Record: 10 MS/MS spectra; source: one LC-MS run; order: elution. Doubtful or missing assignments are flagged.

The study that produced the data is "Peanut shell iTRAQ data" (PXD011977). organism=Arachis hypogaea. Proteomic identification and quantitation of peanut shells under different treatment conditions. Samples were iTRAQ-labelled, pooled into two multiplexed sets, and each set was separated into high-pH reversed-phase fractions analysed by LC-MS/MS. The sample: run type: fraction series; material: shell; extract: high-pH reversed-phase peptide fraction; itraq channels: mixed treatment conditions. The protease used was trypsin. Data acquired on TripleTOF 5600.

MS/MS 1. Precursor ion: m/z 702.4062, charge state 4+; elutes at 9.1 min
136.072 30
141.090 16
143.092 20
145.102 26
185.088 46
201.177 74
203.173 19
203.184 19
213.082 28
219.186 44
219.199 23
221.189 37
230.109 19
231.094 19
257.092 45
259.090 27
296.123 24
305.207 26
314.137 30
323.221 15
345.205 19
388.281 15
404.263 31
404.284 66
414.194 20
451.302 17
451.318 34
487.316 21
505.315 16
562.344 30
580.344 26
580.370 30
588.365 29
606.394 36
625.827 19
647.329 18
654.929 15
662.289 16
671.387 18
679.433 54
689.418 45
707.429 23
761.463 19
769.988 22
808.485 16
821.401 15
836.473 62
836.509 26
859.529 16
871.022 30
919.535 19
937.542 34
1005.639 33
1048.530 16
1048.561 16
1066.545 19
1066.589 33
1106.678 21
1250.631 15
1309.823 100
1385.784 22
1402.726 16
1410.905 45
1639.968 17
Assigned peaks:
y(1)+ 451.318
y(2)+ 580.370
y(3)+ 679.433
y(6)+ 1309.823
y(7)+ 1410.905
y(8)++ 769.988
y(9)+ 1639.968
y(10)++ 871.022
b(1)+ 404.284
b(4)+ 707.429
b(5)+ 836.473
b(7)+ 1066.545
y(2)-H2O+ 562.344
y(8)-NH3++ 761.463
b(2)-H2O+ 487.316
b(3)-H2O+ 588.365
b(4)-H2O+ 689.418
b(7)-H2O+ 1048.561
b(9)-H2O+ 1250.631
int(PTK(itraq8)VE) 859.529
Ranked matches:
1) (itraq8)-VTTTETETTQTPTK(itraq8)VEK(itraq8) - almost certain
Modifications: an iTRAQ 8-plex tag on the N-terminus, an iTRAQ 8-plex tag on K14 and an iTRAQ 8-plex tag on K17
Bonds covered: 11 of 16
Cleavage: one end was not made by the enzyme
Order taken from the database: T6-E7, P12-K14

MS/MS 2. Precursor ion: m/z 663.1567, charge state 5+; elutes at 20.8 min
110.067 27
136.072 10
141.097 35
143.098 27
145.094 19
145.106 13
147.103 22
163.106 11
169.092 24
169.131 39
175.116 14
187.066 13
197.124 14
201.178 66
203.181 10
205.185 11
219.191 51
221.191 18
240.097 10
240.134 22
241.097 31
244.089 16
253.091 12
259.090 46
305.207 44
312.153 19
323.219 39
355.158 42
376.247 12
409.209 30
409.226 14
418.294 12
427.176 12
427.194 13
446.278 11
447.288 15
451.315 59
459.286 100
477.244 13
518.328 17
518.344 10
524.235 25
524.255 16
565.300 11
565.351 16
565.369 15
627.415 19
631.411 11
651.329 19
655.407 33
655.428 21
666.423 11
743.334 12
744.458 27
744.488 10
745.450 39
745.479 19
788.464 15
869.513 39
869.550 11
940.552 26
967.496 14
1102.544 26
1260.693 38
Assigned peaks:
y(1)+ 451.315
y(2)+ 565.369
y(6)+ 967.496
y(9)+ 1260.693
y(18)++ 1102.544
b(2)+ 459.286
b(4)+ 655.407
b(6)+ 869.513
b(7)+ 940.552
a(4)+ 627.415
int(APA) 240.134
int(PVD) 312.153
int(DAPA) 355.158
int(PPVD) 409.209
int(PPVDD) 524.235
Ranked matches:
1) (itraq8)-PGPVVDAPAADTTADQQLPPVDDATNK(itraq8) - highly likely
Modifications: an iTRAQ 8-plex tag on the N-terminus and an iTRAQ 8-plex tag on K27
Bonds covered: 9 of 26
Cleavage: one end was not made by the enzyme
Order taken from the database: P1-G2, P3-V4, V5-D6, P8-A9, A10-L18, P19-V21, D22-T25

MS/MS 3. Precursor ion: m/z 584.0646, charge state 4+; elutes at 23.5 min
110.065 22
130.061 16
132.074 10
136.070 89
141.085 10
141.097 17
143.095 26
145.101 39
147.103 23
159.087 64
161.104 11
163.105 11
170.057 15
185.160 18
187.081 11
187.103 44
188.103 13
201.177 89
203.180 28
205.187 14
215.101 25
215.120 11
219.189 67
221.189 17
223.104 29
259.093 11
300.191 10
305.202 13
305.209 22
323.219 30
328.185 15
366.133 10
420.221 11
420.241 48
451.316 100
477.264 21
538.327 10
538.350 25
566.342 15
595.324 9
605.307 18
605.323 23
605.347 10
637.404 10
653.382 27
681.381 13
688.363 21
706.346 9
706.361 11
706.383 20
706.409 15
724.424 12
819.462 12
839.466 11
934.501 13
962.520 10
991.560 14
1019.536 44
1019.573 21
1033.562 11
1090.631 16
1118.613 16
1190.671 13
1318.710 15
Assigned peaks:
y(1)+ 451.316
y(2)+ 566.342
y(3)+ 681.381
b(6)+ 962.520
b(7)+ 1019.536
b(8)+ 1118.613
b(9)++ 595.324
b(10)+ 1318.710
cleaved tag 305.209
Ranked matches:
1) (itraq8)-RVESEGGVAEFWDDK(itraq8) as its M+1 isotope - almost certain
Modifications: an iTRAQ 8-plex tag on the N-terminus and an iTRAQ 8-plex tag on K15
Bonds covered: 8 of 14
Order taken from the database: R1-G6, F11-W12

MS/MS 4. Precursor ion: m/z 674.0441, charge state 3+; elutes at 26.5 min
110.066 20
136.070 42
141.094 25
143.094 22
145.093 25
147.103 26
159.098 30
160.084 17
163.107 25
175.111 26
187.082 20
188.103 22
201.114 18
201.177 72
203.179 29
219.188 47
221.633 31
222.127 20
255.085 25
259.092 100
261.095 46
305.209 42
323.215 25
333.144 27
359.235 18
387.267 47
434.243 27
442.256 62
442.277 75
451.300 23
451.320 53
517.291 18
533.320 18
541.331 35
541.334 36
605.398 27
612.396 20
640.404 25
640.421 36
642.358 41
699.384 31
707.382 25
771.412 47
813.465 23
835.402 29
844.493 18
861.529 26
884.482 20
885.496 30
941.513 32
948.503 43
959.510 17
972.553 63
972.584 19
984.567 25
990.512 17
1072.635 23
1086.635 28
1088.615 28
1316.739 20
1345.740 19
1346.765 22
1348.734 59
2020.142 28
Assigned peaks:
y(3)+ 387.267
y(7)+ 835.402
b(1)+ 442.277
b(2)+ 541.334
b(3)+ 640.404
b(5)+ 844.493
b(6)+ 972.553
y(8)-CH4SO+ 884.482
cleaved tag 305.209
Ranked matches:
1) (itraq8)-HVVFGQVLEGM(ox)DIVR as its M+1 isotope - less likely

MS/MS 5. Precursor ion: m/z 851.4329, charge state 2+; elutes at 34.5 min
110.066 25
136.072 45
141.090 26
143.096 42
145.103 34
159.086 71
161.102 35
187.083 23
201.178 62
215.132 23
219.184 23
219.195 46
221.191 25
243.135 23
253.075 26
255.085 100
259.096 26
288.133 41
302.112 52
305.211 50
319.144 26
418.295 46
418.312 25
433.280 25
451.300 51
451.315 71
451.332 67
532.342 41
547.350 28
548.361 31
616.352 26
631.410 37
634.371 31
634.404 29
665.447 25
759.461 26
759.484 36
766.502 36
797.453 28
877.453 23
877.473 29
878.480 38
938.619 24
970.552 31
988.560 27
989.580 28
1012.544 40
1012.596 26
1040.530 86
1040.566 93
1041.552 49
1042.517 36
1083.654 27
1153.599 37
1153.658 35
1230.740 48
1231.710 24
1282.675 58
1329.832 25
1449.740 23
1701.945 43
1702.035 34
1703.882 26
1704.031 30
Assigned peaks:
y(2)+ 319.144
b(1)+ 418.295
b(2)+ 547.350
b(3)+ 634.371
b(6)+ 877.453
b(7)+ 1040.530
b(8)+ 1153.599
y(2)-NH3+ 302.112
b(3)-H2O+ 616.352
cleaved tag 305.211
Ranked matches:
1) (itraq8)-IESEGGYIETWN - about even
2) (itraq8)-LESEGGYIETWN - about even
I/L variants: identical fragment masses.

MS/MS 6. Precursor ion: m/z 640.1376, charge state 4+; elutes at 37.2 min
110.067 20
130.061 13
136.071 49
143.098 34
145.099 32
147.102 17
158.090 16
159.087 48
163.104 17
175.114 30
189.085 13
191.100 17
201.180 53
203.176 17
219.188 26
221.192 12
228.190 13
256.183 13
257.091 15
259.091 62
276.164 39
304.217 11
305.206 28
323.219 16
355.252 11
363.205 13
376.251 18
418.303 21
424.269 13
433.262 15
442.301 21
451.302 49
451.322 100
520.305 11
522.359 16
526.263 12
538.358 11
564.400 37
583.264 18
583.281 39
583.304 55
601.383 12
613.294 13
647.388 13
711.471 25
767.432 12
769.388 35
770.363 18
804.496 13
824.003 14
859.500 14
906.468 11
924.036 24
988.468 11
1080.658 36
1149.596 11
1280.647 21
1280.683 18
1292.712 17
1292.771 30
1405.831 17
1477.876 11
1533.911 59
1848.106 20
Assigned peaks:
y(1)+ 451.322
y(2)+ 564.400
y(3)+ 711.471
y(11)+ 1477.876
b(2)+ 520.305
b(4)+ 1080.658
b(7)+ 1405.831
b(9)+ 1533.911
b(9)++ 767.432
b(10)++ 824.003
b(11)++ 859.500
b(12)++ 924.036
Ranked matches:
1) (itraq8)-QSQK(itraq8)PDIAGLAEFLK(itraq8) - about even
2) (itraq8)-QSQK(itraq8)PDLAGLAEFLK(itraq8) - about even
I/L variants: identical fragment masses.

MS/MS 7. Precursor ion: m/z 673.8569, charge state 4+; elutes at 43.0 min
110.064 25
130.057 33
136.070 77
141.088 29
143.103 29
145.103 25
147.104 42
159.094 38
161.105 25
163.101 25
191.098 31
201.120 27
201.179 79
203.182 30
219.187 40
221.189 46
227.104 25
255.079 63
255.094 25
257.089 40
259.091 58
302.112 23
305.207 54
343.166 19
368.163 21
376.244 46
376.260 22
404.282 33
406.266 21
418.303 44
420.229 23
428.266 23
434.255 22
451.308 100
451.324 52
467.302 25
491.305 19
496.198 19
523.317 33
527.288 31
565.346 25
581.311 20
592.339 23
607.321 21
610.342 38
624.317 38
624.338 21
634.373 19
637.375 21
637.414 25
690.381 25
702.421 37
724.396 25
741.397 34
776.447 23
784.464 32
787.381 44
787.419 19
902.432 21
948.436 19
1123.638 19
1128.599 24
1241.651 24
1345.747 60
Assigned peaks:
y(5)+ 624.317
y(6)+ 787.381
y(9)+ 1128.599
y(10)+ 1241.651
b(1)+ 376.244
b(2)+ 523.317
b(3)+ 610.342
b(4)+ 741.397
b(3)-H2O+ 592.339
Ranked matches:
1) (itraq8)-AFSMTPN(deam)GPEILLLDYPSHQR as its M+1 isotope - more likely than not
2) (itraq8)-AFSMTPNGPEILLLDYPSHQR as its M+2 isotope - less likely
Either deamidation, or the instrument picked a heavier isotope.

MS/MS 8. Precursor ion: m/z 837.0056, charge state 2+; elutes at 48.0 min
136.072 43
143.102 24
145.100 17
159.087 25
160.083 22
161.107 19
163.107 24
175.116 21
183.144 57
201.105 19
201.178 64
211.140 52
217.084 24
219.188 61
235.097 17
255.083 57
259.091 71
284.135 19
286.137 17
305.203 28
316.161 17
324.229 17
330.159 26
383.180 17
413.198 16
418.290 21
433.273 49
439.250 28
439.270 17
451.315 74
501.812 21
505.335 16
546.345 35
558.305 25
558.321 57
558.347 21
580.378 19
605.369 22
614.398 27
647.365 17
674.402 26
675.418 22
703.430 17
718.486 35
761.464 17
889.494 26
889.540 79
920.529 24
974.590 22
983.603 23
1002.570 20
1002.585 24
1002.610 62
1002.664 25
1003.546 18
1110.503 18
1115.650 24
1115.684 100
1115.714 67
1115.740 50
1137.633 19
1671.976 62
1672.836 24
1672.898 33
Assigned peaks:
y(2)+ 235.097
y(5)+ 558.321
b(1)+ 433.273
b(2)+ 546.345
b(3)+ 674.402
b(5)+ 889.494
b(6)+ 1002.585
b(7)+ 1115.684
y(2)-H2O+ 217.084
a(6)+ 974.590
Ranked matches:
1) (itraq8)-QIQSQLLPILDT - almost certain
Modifications: an iTRAQ 8-plex tag on the N-terminus
Bonds covered: 7 of 11
Cleavage: one end was not made by the enzyme
Order taken from the database: S4-Q5, P8-L10, D11-T12

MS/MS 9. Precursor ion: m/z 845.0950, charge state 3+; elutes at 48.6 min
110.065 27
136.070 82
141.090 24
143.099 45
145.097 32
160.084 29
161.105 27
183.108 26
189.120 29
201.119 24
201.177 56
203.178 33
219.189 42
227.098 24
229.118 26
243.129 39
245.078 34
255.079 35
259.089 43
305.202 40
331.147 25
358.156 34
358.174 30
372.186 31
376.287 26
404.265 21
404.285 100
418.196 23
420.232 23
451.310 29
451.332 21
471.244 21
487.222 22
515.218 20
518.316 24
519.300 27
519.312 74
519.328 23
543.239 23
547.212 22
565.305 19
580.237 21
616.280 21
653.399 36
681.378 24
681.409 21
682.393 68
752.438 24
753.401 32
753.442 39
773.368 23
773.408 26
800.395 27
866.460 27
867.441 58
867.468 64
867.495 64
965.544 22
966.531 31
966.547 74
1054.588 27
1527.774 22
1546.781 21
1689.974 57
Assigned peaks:
y(2)+ 189.120
b(1)+ 404.285
b(2)+ 518.316
b(3)+ 681.378
b(4)+ 752.438
b(5)+ 867.441
b(6)+ 966.531
a(1)+ 376.287
a(3)+ 653.399
Ranked matches:
1) (itraq8)-VNYAN(deam)VSTNNYALDEIEEVA - less likely
2) (itraq8)-VN(deam)YANVSTNNYALDEIEEVA - less likely
The site of the modification is ambiguous.

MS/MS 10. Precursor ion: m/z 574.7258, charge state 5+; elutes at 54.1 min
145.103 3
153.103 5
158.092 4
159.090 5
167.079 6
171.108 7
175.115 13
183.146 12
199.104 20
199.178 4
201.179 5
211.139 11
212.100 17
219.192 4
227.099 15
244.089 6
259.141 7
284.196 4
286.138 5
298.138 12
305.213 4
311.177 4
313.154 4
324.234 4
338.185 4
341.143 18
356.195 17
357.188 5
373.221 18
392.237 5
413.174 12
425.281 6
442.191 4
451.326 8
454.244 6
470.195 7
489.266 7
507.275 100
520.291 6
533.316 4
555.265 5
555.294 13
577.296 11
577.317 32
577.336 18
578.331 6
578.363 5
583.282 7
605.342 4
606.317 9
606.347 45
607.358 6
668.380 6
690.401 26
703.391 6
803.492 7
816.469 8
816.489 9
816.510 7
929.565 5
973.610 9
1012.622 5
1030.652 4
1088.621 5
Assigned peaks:
y(3)+ 373.221
y(4)+ 520.291
y(5)+ 577.317
y(6)+ 690.401
y(7)+ 803.492
y(10)+ 1088.621
b(1)+ 392.237
b(2)+ 507.275
b(3)+ 606.347
b(4)+ 703.391
b(5)+ 816.469
b(6)+ 929.565
y(1)-NH3+ 158.092
y(2)-NH3+ 259.141
y(3)-NH3+ 356.195
b(2)-H2O+ 489.266
b(7)-H2O+ 1012.622
int(GLL) 284.196
int(TPN) 313.154
int(PIIT) 425.281
cleaved tag 305.213
Ranked matches:
1) (itraq8)-SDVPIITPNELPEADGLLLGFPTR as its M+1 isotope - more likely than not
2) (itraq8)-SDVPIITPN(deam)ELPEADGLLLGFPTR - less likely
Either deamidation, or the instrument picked a heavier isotope.